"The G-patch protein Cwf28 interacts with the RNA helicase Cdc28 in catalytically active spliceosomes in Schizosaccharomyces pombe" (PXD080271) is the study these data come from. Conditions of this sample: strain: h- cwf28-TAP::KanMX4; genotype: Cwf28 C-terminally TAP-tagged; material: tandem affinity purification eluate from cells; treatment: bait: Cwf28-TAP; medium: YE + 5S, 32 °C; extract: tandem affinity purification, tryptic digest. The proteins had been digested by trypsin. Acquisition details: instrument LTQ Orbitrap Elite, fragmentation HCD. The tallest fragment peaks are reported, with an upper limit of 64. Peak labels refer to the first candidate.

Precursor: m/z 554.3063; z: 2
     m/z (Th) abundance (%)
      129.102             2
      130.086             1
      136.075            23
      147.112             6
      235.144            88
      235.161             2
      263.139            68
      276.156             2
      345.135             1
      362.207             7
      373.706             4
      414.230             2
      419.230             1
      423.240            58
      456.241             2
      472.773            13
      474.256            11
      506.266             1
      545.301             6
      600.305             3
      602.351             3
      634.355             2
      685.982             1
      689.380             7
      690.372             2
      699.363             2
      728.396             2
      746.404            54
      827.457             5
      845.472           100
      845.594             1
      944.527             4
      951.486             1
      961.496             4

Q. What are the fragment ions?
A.
  129.102 y1-18
  130.086 y1-17
  136.075 imm. Y
  147.112 y1
  235.144 a2
  263.139 b2
  276.156 y2
  362.207 b3
  373.706 y7^2
  414.230 y8-18^2
  419.230 b4
  423.240 y8^2
  456.241 y4-18
  472.773 y9^2
  474.256 y4
  506.266 b5
  545.301 parent-18^2
  602.351 y5
  634.355 b6
  689.380 y6
  728.396 y7-18
  746.404 y7
  827.457 y8-18
  845.472 y8
  961.496 b9

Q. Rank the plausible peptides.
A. YVVGSKPTEK [99%]

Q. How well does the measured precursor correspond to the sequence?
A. m/z (calc) = 554.3059; error = +0.8 ppm.